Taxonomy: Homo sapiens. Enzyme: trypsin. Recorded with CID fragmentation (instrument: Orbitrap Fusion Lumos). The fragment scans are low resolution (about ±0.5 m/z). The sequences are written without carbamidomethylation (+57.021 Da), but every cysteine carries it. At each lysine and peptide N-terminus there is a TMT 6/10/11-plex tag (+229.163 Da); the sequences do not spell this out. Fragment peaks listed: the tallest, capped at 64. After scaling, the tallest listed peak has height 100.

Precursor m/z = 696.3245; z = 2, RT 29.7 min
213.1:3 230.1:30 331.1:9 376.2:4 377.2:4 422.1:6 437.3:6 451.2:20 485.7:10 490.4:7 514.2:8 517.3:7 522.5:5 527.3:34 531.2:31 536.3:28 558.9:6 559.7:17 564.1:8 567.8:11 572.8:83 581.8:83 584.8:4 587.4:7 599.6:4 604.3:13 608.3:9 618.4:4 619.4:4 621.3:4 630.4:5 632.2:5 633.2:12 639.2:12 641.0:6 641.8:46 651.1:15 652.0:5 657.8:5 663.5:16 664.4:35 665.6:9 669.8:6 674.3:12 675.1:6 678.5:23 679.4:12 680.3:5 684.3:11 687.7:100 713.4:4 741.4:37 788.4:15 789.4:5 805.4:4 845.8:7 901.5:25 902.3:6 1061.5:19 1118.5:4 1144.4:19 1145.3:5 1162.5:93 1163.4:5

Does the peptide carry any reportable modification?
No, none.

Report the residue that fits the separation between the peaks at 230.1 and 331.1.
For a gap of 101.0, the match is threonine (T), with residue mass 101.0.

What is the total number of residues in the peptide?
Number of residues: 9.

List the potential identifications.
{"FINHCCTPN": 0.99}

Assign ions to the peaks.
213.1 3 y2-NH3
230.1 30 y2
331.1 9 y3
376.2 4 ?
377.2 4 ?
422.1 6 ?
437.3 6 ?
451.2 20 b5++
485.7 10 ?
490.4 7 b2
514.2 8 ?
517.3 7 ?
522.5 5 ?
527.3 34 ?
531.2 31 b6++
536.3 28 ?
558.9 6 ?
559.7 17 ?
564.1 8 ?
567.8 11 ?
572.8 83 ?
581.8 83 b7++
584.8 4 ?
587.4 7 b3-NH3
599.6 4 ?
604.3 13 b3
608.3 9 ?
618.4 4 ?
619.4 4 ?
621.3 4 ?
630.4 5 ?
632.2 5 ?
633.2 12 y5-H2O
639.2 12 ?
641.0 6 ?
641.8 46 ?
651.1 15 y5
652.0 5 y5 M+1
657.8 5 ?
663.5 16 ?
664.4 35 ?
665.6 9 ?
669.8 6 ?
674.3 12 ?
675.1 6 ?
678.5 23 ?
679.4 12 ?
680.3 5 ?
684.3 11 ?
687.7 100 parent-H2O++
713.4 4 a4
741.4 37 b4
788.4 15 y6
789.4 5 y6 M+1
805.4 4 ?
845.8 7 ?
901.5 25 b5
902.3 6 ?
1061.5 19 b6
1118.5 4 ?
1144.4 19 b7-H2O
1145.3 5 b7-H2O M+1
1162.5 93 b7
1163.4 5 b7 M+1

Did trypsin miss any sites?
There are none.